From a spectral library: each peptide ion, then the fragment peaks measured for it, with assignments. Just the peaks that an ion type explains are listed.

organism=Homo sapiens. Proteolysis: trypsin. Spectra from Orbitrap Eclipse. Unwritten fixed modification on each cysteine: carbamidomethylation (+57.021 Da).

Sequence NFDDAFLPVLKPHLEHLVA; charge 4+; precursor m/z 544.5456
169.1335 17 internal PV-CO
189.1233 7 y2+
197.1283 12 internal PV
234.1236 34 a2+
242.1862 6 internal LK
262.1186 14 b2+
302.0983 11 internal DDA
310.2125 10 internal LPV
449.1667 11 internal FDDA
451.6062 28 y12+++
546.1830 7 b5-NH3+
563.2092 22 b5+
578.8453 6 y10++
600.3444 5 y16+++
628.3792 6 y11++
638.6874 10 y17+++
676.9058 100 y12++
693.2515 11 b6-NH3+
710.2775 29 b6+
727.3878 7 internal PHLEHL
733.4478 11 y13++
915.5039 21 y8+
ID confidence: 99%